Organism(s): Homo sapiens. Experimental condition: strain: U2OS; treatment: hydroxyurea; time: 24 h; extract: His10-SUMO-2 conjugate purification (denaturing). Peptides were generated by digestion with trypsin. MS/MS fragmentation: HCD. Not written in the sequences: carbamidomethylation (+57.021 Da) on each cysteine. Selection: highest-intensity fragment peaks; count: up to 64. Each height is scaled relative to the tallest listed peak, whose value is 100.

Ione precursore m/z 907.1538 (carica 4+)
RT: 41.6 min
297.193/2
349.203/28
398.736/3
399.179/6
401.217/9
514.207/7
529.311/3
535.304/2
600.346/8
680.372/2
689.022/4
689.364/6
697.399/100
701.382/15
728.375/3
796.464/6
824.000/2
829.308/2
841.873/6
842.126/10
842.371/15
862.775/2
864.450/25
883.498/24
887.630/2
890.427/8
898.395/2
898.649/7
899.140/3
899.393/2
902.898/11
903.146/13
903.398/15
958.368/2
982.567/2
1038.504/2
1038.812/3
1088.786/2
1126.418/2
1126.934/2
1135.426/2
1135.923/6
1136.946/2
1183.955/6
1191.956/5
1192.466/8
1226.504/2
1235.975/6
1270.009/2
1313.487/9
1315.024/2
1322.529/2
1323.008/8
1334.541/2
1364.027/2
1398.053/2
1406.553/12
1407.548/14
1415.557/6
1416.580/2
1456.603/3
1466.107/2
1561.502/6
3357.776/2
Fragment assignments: 297.19 = internal-PAK, 349.20 = y6(2+), 398.74 = y7(2+), 399.18 = b3, 401.22 = y3, 514.21 = b4, 529.31 = y4, 535.30 = y10(2+), 600.35 = y5, 680.37 = y6-NH3, 689.02 = y20(3+), 697.40 = y6, 796.46 = y7, 824.00 = b22(3+), 829.31 = b7, 841.87 = y31(4+), 842.13 = y31(4+) 13C, 842.37 = y31(4+) 13C2, 883.50 = y8, 902.90 = parent-NH3(4+), 903.15 = parent-NH3(4+) 13C, 903.40 = parent-NH3(4+) 13C2, 958.37 = b8, 982.57 = y9, 1126.42 = b20-H2O(2+), 1135.43 = b20(2+), 1191.96 = b21(2+), 1192.47 = b21(2+) 13C, 1270.01 = b23-H2O(2+), 1313.49 = b24-H2O(2+), 1322.53 = b24(2+), 1406.55 = b26-H2O(2+), 1415.56 = b26(2+), 1456.60 = b27-NH3(2+), 1561.50 = b13
Top candidate: FNHDGEEEEEDDDYGSRTGSISSSVSVPAKPER, probability 0.99
Molecular formula: C149H225N43O63; Mass error: +3.8 ppm; Bonds covered: 17 of 32